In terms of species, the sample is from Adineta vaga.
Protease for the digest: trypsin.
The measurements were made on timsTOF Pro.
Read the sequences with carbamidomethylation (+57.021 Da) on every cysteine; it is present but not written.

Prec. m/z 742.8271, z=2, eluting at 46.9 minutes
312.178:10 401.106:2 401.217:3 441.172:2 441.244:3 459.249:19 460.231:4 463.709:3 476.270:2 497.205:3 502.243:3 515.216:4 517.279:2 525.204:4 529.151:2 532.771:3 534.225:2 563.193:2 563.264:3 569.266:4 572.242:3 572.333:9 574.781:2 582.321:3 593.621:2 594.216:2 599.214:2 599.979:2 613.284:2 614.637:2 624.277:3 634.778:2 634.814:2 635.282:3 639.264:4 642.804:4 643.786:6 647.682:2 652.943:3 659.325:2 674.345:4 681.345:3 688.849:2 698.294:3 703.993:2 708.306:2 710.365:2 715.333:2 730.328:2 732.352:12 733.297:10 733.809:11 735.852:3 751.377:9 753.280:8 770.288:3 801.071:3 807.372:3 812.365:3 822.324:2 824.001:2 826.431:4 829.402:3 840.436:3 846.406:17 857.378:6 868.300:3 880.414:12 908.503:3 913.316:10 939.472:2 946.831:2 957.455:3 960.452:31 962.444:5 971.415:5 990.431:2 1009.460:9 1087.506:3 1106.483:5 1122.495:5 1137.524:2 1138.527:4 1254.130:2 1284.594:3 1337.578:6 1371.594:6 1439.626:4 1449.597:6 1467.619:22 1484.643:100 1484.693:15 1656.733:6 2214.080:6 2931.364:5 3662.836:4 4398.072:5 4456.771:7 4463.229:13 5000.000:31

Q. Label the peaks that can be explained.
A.
312.178  y2+ +HR
459.249  y3+ +F
572.333  y4+ +I
732.352  y5+ +C
846.406  y6+ +N
960.452  y7+ +N
643.786  y9++ +YY
525.204  b4+
753.280  b6+ +NN
913.316  b7+ +C
715.333  y5-NH3+
1106.483  y8-NH3+
635.282  y9-NH3++
497.205  a4+
733.809  prec-H2O++
1484.643  prec+

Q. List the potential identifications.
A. [-17.0265]-QSYYNNCIFHR 0.99

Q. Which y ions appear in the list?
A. y2, y3, y4, y5, y6, y7 and y9.